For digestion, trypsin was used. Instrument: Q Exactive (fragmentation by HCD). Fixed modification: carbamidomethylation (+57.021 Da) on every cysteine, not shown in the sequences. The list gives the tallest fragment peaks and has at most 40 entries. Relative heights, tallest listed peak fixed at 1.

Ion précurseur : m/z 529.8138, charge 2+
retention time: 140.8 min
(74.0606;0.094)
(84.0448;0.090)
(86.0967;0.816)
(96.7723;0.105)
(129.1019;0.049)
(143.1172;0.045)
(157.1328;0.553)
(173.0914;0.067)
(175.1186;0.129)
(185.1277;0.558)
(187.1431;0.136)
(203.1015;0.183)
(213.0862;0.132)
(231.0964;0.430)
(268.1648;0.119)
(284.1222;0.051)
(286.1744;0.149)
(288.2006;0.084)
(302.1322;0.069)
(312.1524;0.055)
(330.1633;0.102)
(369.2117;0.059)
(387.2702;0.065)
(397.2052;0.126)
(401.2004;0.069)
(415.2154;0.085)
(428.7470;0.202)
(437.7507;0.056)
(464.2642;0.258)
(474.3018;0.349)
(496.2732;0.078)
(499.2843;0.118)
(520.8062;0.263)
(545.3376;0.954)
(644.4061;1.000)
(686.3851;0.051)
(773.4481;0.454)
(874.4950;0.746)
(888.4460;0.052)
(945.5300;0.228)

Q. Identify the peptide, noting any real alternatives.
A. LATEVASVLR [0.99]

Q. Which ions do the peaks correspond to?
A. immonium T = 74.0606; immonium E-H2O = 84.0448; immonium L/I = 86.0967; a2 = 157.1328; internal AT = 173.0914; y1 = 175.1186; b2 = 185.1277; internal TE-CO = 203.1015; internal TE-H2O = 213.0862; internal TE = 231.0964; b3-H2O = 268.1648; internal ATE-H2O = 284.1222; b3 = 286.1744; y2 = 288.2006; internal ATE = 302.1322; internal TEV-H2O = 312.1524; internal TEV = 330.1633; y3 = 387.2702; b4-H2O = 397.2052; internal ATEV = 401.2004; b4 = 415.2154; y8-H2O²⁺ = 428.7470; y8²⁺ = 437.7507; y9-H2O²⁺ = 464.2642; y4 = 474.3018; b5-H2O = 496.2732; precursor-H2O²⁺ = 520.8062; y5 = 545.3376; y6 = 644.4061; y7 = 773.4481; y8 = 874.4950; y9 = 945.5300

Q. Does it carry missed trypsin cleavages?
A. None.

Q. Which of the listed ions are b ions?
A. b2, b3 and b4.

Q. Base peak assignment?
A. Ion: y6. m/z: 644.4061. Corresponds to the last 6 residues (VASVLR), charge 1+.